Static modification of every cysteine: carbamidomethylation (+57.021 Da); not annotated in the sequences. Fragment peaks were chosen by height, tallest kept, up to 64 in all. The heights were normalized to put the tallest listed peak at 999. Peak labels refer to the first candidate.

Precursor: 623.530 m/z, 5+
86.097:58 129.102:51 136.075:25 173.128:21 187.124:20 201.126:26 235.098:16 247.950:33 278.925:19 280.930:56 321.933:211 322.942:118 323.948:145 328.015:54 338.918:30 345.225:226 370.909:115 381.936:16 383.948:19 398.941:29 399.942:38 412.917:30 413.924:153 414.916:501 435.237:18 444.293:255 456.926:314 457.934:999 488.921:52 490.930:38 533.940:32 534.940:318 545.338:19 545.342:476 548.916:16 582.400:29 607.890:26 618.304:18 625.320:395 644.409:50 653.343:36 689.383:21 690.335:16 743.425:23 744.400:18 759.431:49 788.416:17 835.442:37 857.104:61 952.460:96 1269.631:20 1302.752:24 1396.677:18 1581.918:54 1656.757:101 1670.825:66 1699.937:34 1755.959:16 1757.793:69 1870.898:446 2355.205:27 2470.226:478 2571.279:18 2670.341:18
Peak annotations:
| m/z | ion |
|---|---|
| 345.225 | y3 +GLR |
| 444.293 | y4 +V |
| 545.342 | y5 +T |
| 644.409 | y6 +V |
| 759.431 | y7 +D |
| 582.400 | b6 |
| 2355.205 | b23 |
| 2470.226 | b24 +D |
| 857.104 | b25^3 +V |
| 2670.341 | b26 +T |
| 2571.279 | y25-H2O |
| 86.097 | L/I immonium |
| 136.075 | Y immonium |
Leading candidate: KVAIIGYGSQGHAQACNLKDSGVDVTVGLR
Confidence in the match: 0.60
Alternative assignments: none
Precursor neutral mass: 3112.614 Da

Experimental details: Origin (species): Pseudomonas fluorescens. The sample: material: cells; medium: BHI broth; time: 24 h growth; extract: whole-cell lysate, tryptic digest. Digestion: trypsin. Instrument | TripleTOF 6600.